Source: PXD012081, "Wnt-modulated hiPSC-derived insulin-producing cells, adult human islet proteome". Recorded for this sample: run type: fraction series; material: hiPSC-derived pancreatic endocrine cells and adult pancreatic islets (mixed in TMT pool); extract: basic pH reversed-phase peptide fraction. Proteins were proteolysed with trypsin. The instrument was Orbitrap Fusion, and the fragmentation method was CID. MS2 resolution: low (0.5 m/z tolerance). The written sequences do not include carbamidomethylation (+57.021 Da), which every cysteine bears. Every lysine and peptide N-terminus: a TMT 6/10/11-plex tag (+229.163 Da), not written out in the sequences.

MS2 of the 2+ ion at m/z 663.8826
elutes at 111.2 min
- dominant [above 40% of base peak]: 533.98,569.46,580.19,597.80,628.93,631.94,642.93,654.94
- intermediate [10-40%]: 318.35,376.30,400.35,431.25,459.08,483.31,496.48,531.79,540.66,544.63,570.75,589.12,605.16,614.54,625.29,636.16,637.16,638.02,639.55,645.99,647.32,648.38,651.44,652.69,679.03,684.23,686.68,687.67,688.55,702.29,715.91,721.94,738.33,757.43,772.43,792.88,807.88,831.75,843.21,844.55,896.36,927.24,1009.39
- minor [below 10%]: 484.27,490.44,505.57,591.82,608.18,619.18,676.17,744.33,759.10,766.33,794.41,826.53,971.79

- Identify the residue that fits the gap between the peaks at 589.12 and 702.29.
  The residue matching the gap of 113.17 is leucine or isoleucine (L/I), residue mass 113.08.

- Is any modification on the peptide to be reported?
  No, none to report.

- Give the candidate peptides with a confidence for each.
  GLPQLGTLGAGN, probability 0.99

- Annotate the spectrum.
  589.12: y7, 608.18: b4-NH3, 625.29: b4, 654.94: p-H2O++, 684.23: y8-H2O, 702.29: y8, 738.33: b5, 896.36: b7, 927.24: y10, 1009.39: b8

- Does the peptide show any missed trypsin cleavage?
  No missed sites.

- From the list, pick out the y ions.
  y7, y8 and y10.

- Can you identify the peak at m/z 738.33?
  The annotation at m/z 738.33 is b5, which stands for the first 5 residues (GLPQL), charge 1+.